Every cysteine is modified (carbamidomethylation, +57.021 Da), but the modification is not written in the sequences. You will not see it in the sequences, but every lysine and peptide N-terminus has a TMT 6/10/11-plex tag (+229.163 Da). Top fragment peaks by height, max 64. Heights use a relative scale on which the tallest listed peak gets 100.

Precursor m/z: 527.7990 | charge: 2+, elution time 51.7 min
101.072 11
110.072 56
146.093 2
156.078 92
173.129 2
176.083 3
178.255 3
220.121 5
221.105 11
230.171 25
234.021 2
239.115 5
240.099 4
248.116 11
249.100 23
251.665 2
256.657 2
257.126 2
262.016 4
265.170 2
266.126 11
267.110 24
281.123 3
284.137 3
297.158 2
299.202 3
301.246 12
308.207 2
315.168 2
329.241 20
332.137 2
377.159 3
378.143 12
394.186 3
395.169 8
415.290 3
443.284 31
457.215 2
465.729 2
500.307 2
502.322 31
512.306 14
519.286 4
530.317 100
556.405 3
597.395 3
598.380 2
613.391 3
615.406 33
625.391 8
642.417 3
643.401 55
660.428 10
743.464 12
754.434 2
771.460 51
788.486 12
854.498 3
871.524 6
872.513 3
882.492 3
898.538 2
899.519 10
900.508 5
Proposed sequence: VNSIQQH [99%]
PTMs: only the fixed ones; Formula: C42[13C]4H76N13[15N]O14; Calculated monoisotopic mass: 1053.5770 Da; Precursor error: +6.1 ppm; Share of listed intensity explained: 80%; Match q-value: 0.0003; Protein match: Peptidoglycan-binding LysM (Dhaf_2273, B8FSU3); Species: Desulfitobacterium hafniense; Residues whose order the peaks leave open: none
Labelled peaks: {"imm Q": 101.072, "imm H": 110.072, "y1": 156.078, "intact tag": 230.171, "internal-QQ": 257.126, "y2-H2O": 266.126, "y2-NH3": 267.110, "y2": 284.137, "internal-NSI-H2O": 297.158, "a1": 301.246, "internal-NSI": 315.168, "b1": 329.241, "y3-H2O": 394.186, "y3-NH3": 395.169, "a2": 415.290, "b2": 443.284, "a3": 502.322, "b3-H2O": 512.306, "precursor-NH3^2+": 519.286, "b3": 530.317, "a4": 615.406, "b4-H2O": 625.391, "b4": 643.401, "a5": 743.464, "b5-NH3": 754.434, "b5": 771.460, "a6": 871.524, "b6-NH3": 882.492, "b6": 899.519}

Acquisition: Sampled organism(s): Desulfitobacterium hafniense DCB-2. The protein sample was treated with trypsin for digestion. Instrument: Orbitrap Fusion Lumos; fragmentation: HCD.